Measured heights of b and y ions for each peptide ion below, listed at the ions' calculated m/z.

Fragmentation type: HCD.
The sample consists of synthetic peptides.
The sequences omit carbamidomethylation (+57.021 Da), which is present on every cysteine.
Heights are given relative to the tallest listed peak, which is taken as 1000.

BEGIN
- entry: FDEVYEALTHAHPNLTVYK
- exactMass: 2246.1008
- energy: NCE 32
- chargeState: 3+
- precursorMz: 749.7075
147.113  270 y1; 263.103  1000 b2;
310.176  420 y2; 392.145  860 b3;
409.245  80 y3; 491.214  170 b4;
510.292  90 y4; 590.317  150 y10 2+;
640.841  150 y11 2+; 697.383  160 y12 2+;
732.902  390 y13 2+; 797.423  250 y14 2+;
834.472  440 y7; 878.954  650 y15 2+;
928.489  190 y16 2+; 971.531  210 y8;
993.010  100 y17 2+; 1042.568  170 y9;
1050.523  110 y18 2+; 1051.005  140 b18 2+;
1179.627  100 y10; 1280.675  90 y11;
1393.759  30 y12; 1464.796  30 y13
END

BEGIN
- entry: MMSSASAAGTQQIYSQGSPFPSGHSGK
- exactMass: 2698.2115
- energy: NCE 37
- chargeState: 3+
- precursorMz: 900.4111
147.113  30 y1; 204.134  30 y2;
263.088  240 b2; 291.166  150 y3;
350.120  90 b3; 428.225  120 y4;
485.247  130 y5; 572.279  90 y6;
669.331  1000 y7; 816.400  90 y8;
913.453  440 y9; 1000.485  100 y10;
1057.506  180 y11; 1185.565  20 y12;
1272.597  140 y13; 1435.660  160 y14;
1548.744  30 y15
END

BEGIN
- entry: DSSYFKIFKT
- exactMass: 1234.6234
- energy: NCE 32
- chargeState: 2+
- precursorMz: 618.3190
120.066  410 y1; 203.066  554 b2;
248.160  1000 y2; 290.098  253 b3;
395.229  289 y3; 453.162  205 b4;
473.773  193 y7 2+; 508.313  193 y4;
517.289  181 y8 2+; 560.805  108 y9 2+;
600.230  193 b5; 636.408  325 y5;
728.325  108 b6; 783.476  603 y6;
841.409  590 b7; 946.540  325 y7;
988.477  349 b8; 1033.572  253 y8
END

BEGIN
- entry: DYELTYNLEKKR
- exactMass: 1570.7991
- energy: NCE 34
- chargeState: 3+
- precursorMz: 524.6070
175.119  390 y1; 279.098  530 b2;
303.214  110 y2; 337.221  40 y5 2+;
394.243  190 y6 2+; 408.140  200 b3;
431.309  180 y3; 475.775  490 y7 2+;
521.224  10 b4; 526.298  1000 y8 2+;
560.352  230 y4; 582.840  800 y9 2+;
647.362  730 y10 2+; 673.436  190 y5;
728.893  10 y11 2+; 787.478  280 y6;
950.542  160 y7; 1051.589  130 y8
END